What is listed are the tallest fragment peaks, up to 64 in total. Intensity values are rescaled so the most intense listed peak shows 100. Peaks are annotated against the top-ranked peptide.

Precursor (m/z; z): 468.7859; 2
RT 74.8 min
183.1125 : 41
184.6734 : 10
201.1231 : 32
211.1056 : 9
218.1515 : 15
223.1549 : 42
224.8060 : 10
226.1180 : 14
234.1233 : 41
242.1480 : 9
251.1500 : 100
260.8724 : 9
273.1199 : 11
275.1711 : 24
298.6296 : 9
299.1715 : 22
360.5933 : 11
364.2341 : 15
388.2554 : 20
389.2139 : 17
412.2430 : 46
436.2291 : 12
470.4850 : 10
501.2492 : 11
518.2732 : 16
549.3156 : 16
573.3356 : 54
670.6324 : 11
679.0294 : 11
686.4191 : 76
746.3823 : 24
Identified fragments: 201.1231 y(2)-NH3, 218.1515 y(2), 223.1549 a(2), 242.1480 int QI, 251.1500 b(2), 275.1711 y(3), 299.1715 int LGQ, 364.2341 b(3), 388.2554 y(4), 412.2430 y(8)²⁺, 436.2291 int HLGQ, 549.3156 b(5), 573.3356 y(6), 686.4191 y(7)
Suggested sequence: LHLGQIGAK, very high
Modified residues: none
Molecular formula: C42H73N13O11
Calculated monoisotopic mass: 935.5553 Da
Error: +2.1 ppm
Organism: Chlorobaculum tepidum
Neutral mass: 935.557 Da
Order taken from the database: G4-Q5, A8-K9

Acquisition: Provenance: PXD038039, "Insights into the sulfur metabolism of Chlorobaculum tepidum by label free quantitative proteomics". Sample organism: Chlorobaculum tepidum TLS. Sample details: material: whole cell lysate; time: 20 hours post incubation. The digestion used trypsin. Spectra were acquired by HCD fragmentation.